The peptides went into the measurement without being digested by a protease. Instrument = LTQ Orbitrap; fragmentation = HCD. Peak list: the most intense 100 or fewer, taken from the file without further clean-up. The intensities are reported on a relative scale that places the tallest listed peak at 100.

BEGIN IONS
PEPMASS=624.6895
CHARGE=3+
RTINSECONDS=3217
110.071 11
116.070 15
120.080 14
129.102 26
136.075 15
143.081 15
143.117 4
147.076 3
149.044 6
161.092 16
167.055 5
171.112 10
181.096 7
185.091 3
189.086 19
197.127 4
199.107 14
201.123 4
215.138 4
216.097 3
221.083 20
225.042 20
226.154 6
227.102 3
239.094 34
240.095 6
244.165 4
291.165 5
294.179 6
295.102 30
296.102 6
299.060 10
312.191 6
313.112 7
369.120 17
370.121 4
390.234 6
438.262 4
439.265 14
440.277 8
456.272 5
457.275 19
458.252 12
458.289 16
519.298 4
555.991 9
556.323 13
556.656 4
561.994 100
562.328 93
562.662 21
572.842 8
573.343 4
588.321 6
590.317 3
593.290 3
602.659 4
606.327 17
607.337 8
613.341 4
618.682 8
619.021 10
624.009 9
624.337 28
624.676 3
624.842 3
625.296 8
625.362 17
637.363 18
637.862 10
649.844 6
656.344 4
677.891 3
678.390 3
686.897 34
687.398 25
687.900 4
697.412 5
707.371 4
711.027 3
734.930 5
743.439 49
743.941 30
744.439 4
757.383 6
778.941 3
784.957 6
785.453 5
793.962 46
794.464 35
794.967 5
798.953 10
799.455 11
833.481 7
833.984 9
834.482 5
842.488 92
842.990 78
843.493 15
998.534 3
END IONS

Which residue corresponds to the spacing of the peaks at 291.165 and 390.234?
Peak-to-peak difference 99.069; matches valine (V), residue mass 99.068.

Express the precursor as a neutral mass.
In daltons, 1871.047, from (m/z − 1.00728) × 3.

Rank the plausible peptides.
1. STPTLVEVSRNLGKVGSK: secure, 99%

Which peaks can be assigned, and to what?
129.10 y1-H2O; 161.09 a2; 189.09 b2; 291.17 y3; 294.18 int. PTL-H2O; 312.19 int. PTL; 390.23 y4; 561.99 y16+++; 562.33 y16+++ isotope; 562.66 y16+++ 2nd isotope; 572.84 y11++; 573.34 y11++ isotope; 618.68 parent-H2O+++; 619.02 parent-H2O+++ isotope; 637.36 y12++; 637.86 y12++ isotope; 677.89 y13-H2O++; 678.39 y13-NH3++; 686.90 y13++; 687.40 y13++ isotope; 687.90 y13++ 2nd isotope; 734.93 y14-NH3++; 743.44 y14++; 743.94 y14++ isotope; 744.44 y14++ 2nd isotope; 784.96 y15-H2O++; 785.45 y15-H2O++ isotope; 793.96 y15++; 794.46 y15++ isotope; 794.97 y15++ 2nd isotope; 833.48 y16-H2O++; 833.98 y16-H2O++ isotope; 834.48 y16-H2O++ 2nd isotope; 842.49 y16++; 842.99 y16++ isotope; 843.49 y16++ 2nd isotope